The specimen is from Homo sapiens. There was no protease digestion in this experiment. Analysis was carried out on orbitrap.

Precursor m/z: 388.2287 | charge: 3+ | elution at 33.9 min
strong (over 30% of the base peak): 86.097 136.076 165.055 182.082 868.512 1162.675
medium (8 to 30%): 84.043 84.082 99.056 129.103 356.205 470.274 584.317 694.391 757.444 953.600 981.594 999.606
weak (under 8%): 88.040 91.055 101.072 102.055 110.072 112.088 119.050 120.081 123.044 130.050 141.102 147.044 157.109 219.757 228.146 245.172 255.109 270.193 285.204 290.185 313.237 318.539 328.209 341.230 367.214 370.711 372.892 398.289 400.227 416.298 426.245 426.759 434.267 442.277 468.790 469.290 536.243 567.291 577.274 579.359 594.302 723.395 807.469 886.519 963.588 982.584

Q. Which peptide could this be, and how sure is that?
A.
#1 RAQIDRKLY (99%)

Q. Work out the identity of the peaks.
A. 182.082 y1, 579.359 y4, 290.185 y4++, 694.391 y5, 807.469 y6, 228.146 b2, 356.205 b3, 469.290 b4, 584.317 b5, 370.711 b6++, 868.512 b7, 981.594 b8, 567.291 b5-NH3, 723.395 b6-NH3, 426.245 b7-NH3++, 963.588 b8-H2O, 328.209 a3, 953.600 a8, 1162.675 precursor, 285.204 internal RK, 398.289 internal RKL, 84.043 immonium Q-NH3, 84.082 immonium K-NH3, 86.097 immonium L/I, 88.040 immonium D, 101.072 immonium Q, 112.088 immonium R-NH3, 136.076 immonium Y

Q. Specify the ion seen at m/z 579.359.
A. m/z 579.359, ion y4, the last 4 residues (RKLY), charge 1+.

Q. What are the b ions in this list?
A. b2, b3, b4, b5, b6, b7 and b8.

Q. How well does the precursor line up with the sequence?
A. The theoretical value, m/z 388.2279, yields a relative error of +2.1 ppm.